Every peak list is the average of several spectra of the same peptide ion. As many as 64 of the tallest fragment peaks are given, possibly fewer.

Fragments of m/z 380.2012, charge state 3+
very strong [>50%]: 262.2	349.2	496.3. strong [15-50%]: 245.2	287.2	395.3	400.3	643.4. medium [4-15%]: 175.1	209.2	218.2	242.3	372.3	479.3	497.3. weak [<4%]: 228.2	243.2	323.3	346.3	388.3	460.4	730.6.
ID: ERLPFFSDK, probability 0.98
Modified residues: none | Calculated monoisotopic mass: 1137.5819 Da | Source protein: 4-hydroxy-7-methoxy-3-oxo-3,4-dihydro-2H-1,4-benzoxazin-2-yl glucoside beta-D-glucosidase 2, chloroplastic (GLU2, Q41761) | Location: 359-367 | Organism: Zea mays
Ion assignments: {"y3++": 175.1, "y2-NH3": 245.2, "y2": 262.2, "y3": 349.2, "y4 or b4": 496.3, "b5 or y5": 643.4}

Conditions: The sample was prepared from Zea mays. Ions fragmented via HCD. Low-resolution MS/MS; allow 0.5 m/z on fragment masses.